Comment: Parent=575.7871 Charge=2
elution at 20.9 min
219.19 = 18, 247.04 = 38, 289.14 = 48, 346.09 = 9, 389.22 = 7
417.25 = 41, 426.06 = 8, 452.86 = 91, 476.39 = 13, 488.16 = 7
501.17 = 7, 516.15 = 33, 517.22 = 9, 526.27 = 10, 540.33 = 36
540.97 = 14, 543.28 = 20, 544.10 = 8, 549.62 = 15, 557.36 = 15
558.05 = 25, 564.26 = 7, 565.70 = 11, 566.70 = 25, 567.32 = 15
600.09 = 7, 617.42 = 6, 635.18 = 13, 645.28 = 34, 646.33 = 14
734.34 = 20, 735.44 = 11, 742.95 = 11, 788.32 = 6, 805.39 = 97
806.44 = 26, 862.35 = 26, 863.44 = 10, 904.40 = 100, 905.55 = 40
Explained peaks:
289.14: y3
417.25: y4
516.15: y5
645.28: y6
805.39: y7
904.40: y8
452.86: y8++
526.27: y9++
247.04: b2
346.09: b3
635.18: b5
734.34: b6
862.35: b7
788.32: y7-NH3
488.16: b4-H2O
617.42: b5-H2O
219.19: a2
566.70: precursor-H2O++
517.22: y5 isotope
646.33: y6 isotope
735.44: b6 isotope
806.44: y7 isotope
863.44: b7 isotope
905.55: y8 isotope
Ranked matches: {"VFVC[Carbamidomethyl]EVQGGR": "near certain, 99%"}
PTMs: carbamidomethylation on C4
Chemical formula: C49H79N15O15S
Mass error: -0.4 ppm
Backbone bonds with an ion: 7 of 9
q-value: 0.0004
Residues whose order the peaks leave open: G8-R10

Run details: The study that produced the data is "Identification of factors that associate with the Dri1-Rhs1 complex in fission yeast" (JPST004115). Sample source (organism): Schizosaccharomyces pombe. Experimental condition: treatment: Dri1-Rhs1 complex pull-down. Proteins were subjected to digestion with trypsin. These spectra were measured on LTQ Orbitrap. Fragments were measured at unit resolution, so match them within 0.5 m/z.